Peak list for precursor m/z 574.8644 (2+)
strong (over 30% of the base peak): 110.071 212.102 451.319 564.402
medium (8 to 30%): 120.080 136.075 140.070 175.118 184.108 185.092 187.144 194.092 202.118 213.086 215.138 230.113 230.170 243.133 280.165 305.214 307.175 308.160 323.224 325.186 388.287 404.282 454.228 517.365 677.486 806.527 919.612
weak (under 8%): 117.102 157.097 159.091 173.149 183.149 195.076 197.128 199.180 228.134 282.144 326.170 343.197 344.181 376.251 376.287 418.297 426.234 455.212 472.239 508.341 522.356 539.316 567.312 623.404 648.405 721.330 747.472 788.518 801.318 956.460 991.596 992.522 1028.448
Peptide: QTIELLK[+304.2071], 50%; or QTLEILK[+304.2071], 50%
Mass alone cannot separate the I and L versions.
Neutral mass: 1147.714 Da
Peak identities (best match): 451.319 -> y1, 564.402 -> y2, 212.102 -> b2-H2O, 677.486 -> y3, 243.133 -> int. IE, 305.214 -> tag ion, 454.228 -> b4-H2O, 215.138 -> int. TI, 230.113 -> b2, 325.186 -> b3-H2O, 806.527 -> y4, 202.118 -> a2, 213.086 -> b2-NH3, 187.144 -> int. TI-CO, 919.612 -> y5, 326.170 -> b3-NH3, 455.212 -> b4-NH3, 344.181 -> int. TIE, 343.197 -> b3, 788.518 -> y4-H2O, 472.239 -> b4, 197.128 -> int. TI-H2O, 567.312 -> b5-H2O

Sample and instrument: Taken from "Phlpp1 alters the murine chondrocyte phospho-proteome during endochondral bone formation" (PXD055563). Organism: Mus musculus. Experimental condition: material: chondrocytes; extract: total protein (unenriched); fraction: 11. Digestion was done with trypsin. The data come from Orbitrap Fusion Lumos.